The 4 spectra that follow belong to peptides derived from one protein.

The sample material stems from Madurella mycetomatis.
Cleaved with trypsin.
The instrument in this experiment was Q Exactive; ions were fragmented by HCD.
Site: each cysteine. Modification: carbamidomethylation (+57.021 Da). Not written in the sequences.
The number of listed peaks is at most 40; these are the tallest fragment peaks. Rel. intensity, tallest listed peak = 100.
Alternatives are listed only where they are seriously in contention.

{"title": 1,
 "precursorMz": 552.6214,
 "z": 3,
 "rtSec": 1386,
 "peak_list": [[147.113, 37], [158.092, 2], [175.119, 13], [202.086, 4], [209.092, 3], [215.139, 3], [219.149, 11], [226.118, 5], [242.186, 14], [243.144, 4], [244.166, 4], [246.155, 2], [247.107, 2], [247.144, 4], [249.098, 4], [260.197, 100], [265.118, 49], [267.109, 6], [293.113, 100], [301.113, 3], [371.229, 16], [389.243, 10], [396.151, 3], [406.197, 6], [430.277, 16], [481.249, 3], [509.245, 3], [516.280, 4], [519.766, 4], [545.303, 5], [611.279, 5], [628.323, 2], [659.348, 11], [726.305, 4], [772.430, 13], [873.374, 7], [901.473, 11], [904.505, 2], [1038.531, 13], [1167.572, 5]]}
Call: VFNKEHELNDALAR 99%
Annotation: 430.277 y4, 1038.531 y9, 175.119 y1, 772.430 y7, 219.149 a2, 901.473 y8, 659.348 y6, 1167.572 y10, 545.303 y5, 519.766 y9²⁺, 247.144 b2, 301.113 int(NDA), 396.151 int(EHE), 509.245 int(NKEH), 158.092 y1-NH3, 246.155 y2

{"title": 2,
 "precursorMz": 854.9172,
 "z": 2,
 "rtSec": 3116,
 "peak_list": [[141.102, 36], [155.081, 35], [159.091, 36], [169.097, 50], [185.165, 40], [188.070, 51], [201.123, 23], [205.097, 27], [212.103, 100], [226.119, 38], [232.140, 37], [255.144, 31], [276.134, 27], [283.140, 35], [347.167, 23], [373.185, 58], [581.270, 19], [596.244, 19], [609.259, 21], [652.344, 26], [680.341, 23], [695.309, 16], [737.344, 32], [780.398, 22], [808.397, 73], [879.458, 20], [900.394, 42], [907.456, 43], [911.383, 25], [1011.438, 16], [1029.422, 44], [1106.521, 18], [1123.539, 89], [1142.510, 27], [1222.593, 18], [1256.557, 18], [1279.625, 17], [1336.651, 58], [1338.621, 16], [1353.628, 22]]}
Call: LVGDASHGAVTDVGGPAW 99%
Annotation: 212.103 int(GGP), 1123.539 b12, 808.397 b9, 1336.651 b15, 373.185 y3, 907.456 b10, 185.165 a2, 226.119 int(GPA), 159.091 imm(W), 283.140 int(GGPA), 737.344 b8, 205.097 y1, 276.134 y2, 652.344 a7, 680.341 b7, 780.398 a9, 1222.593 b13, 1279.625 b14

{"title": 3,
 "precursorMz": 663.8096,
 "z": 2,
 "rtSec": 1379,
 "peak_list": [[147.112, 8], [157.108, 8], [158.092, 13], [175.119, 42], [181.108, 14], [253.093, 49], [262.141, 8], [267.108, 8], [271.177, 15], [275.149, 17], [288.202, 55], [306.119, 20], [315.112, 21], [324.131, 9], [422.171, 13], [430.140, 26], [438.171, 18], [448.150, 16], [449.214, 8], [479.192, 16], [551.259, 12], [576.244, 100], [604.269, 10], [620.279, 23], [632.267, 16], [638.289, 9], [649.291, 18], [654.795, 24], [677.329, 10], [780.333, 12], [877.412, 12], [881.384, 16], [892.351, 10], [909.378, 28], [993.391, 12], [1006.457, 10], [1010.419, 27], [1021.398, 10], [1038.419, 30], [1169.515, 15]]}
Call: HDANISIPGCDK 99%
Annotation: 576.244 y5, 253.093 b2, 430.140 int(PGCD), 620.279 b6-H2O, 315.112 int(PGC), 306.119 b3-H2O, 438.171 b4, 479.192 y4, 422.171 y3, 551.259 b5, 324.131 b3, 638.289 b6, 147.112 y1, 262.141 y2

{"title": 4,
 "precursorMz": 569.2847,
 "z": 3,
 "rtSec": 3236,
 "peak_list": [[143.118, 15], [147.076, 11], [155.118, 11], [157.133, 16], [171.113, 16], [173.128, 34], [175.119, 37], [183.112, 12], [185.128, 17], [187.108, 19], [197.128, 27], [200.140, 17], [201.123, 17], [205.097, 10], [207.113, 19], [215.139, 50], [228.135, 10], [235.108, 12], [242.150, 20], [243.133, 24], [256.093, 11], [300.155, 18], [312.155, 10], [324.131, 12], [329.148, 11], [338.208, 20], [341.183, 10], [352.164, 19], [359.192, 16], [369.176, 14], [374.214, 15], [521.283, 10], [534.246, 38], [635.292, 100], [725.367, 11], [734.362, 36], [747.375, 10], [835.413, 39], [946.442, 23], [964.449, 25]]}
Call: EIIADSIETVTCAQR 99%
Annotation: 635.292 y5, 215.139 a2, 835.413 y7, 534.246 y4, 175.119 y1, 734.362 y6, 173.128 int(SI-CO), 964.449 y8, 243.133 b2, 946.442 y8-H2O, 338.208 b3-H2O, 300.155 int(IAD), 185.128 int(IA), 201.123 int(SI), 157.133 int(IA-CO), 374.214 y3, 183.112 int(SI-H2O)

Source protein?
dihydroxy-acid dehydratase (MMYC01_200388, A0A175WHF6).

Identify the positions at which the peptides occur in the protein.
EIIADSIETVTCAQR (80-94), HDANISIPGCDK (95-106), VFNKEHELNDALAR (405-418), LVGDASHGAVTDVGGPAW (552-569).

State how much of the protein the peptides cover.
The protein has 569 residues and they cover 59 of them (10%).